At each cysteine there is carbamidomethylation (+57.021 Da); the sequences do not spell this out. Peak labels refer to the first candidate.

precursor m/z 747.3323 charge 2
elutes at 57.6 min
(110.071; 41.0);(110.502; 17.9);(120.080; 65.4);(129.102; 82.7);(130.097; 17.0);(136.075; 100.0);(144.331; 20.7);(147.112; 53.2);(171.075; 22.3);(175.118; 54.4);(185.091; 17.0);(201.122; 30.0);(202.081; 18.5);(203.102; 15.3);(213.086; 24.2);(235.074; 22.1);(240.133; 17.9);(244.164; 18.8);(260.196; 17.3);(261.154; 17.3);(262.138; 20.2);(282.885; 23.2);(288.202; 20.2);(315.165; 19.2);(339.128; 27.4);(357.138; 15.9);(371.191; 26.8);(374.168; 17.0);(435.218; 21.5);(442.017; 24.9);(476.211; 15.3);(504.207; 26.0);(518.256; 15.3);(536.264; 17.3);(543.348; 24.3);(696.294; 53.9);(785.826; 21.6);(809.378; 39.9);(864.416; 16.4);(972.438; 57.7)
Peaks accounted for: {"y1 +K": 147.11, "y2 +N": 261.15, "y4 +SS": 435.22, "y5 +T": 536.26, "y6 +C": 696.29, "y7 +I": 809.38, "y8 +Y": 972.44, "y1-H2O": 129.10, "y5-H2O": 518.26, "b2-H2O": 213.09, "b4-H2O": 357.14, "b5-H2O": 504.21, "a2": 203.10, "internal SN": 202.08, "imm(F)": 120.08, "imm(Y)": 136.08}
Likeliest peptide: ETSGFYICTSSNK
Assignment confidence: very strong, 99%
Next best: n/a
Mods: only the fixed ones; Formula: C63H96N16O24S; Calculated mass: 1492.6504 Da; Precursor mass error: -0.2 ppm; Matched intensity: 53%; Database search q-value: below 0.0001; Protein match: Ig-like domain-containing protein (LOC115579705, A0A671WZ22); Location: 217-229; Taxon: Sparus aurata

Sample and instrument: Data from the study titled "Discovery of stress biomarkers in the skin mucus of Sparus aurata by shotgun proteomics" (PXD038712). The sample analysed here came from Sparus aurata. Recorded for this sample: material: skin mucus; treatment: repeated net-handling. Proteins were digested with trypsin. Spectrometer: Q Exactive.